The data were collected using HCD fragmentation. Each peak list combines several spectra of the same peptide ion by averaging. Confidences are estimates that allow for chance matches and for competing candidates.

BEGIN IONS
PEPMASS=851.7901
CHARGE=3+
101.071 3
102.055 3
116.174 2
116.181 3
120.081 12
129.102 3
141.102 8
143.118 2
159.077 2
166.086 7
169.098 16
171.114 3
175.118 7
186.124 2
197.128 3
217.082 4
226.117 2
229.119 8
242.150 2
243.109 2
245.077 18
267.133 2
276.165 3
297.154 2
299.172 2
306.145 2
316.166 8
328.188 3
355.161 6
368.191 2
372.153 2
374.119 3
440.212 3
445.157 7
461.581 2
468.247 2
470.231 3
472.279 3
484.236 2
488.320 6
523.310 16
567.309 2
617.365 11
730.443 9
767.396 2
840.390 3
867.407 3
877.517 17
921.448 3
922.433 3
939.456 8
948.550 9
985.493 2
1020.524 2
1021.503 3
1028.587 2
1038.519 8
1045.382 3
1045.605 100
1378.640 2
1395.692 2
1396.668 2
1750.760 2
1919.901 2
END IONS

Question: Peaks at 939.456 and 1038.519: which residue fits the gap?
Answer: The peaks are 99.063 apart, matching valine (V) with residue mass 99.068.

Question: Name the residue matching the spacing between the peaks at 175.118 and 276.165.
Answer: The gap equals 101.047 and corresponds to threonine (T), which has a residue mass of 101.048.

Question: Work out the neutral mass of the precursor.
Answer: Multiplying (m/z − 1.00728) by 3 gives a neutral mass of 2552.348 Da.

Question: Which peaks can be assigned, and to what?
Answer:
  175.118 y1
  276.165 y2
  488.320 y4
  617.365 y5
  730.443 y6
  877.517 y7
  948.550 y8
  1045.605 y9
  523.310 y9++
  171.114 b2
  242.150 b3
  299.172 b4
  840.390 b9
  939.456 b10
  1038.519 b11
  1395.692 b14
  1028.587 y9-NH3
  921.448 b10-H2O
  922.433 b10-NH3
  1020.524 b11-H2O
  1021.503 b11-NH3
  1378.640 b14-NH3
  143.118 a2
  141.102 PA-CO internal
  169.098 PA internal
  217.082 DE-CO internal
  226.117 PQ internal
  229.119 ID internal
  243.109 AGN internal
  245.077 DE internal
  316.166 PAF internal
  328.188 VID internal
  440.212 PQDV internal
  101.071 imm. Q
  102.055 imm. E
  120.081 imm. F

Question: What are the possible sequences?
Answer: GLAGNSPQDVVIDEIPAFIELVTR
Probability: 0.99
Close rivals: none found

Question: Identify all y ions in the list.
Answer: y1, y2, y4, y5, y6, y7, y8 and y9.

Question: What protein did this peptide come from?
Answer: L-serine dehydratase TdcG (tdcG, P42630), residues 69 to 92.

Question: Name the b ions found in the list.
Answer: b2, b3, b4, b9, b10, b11 and b14.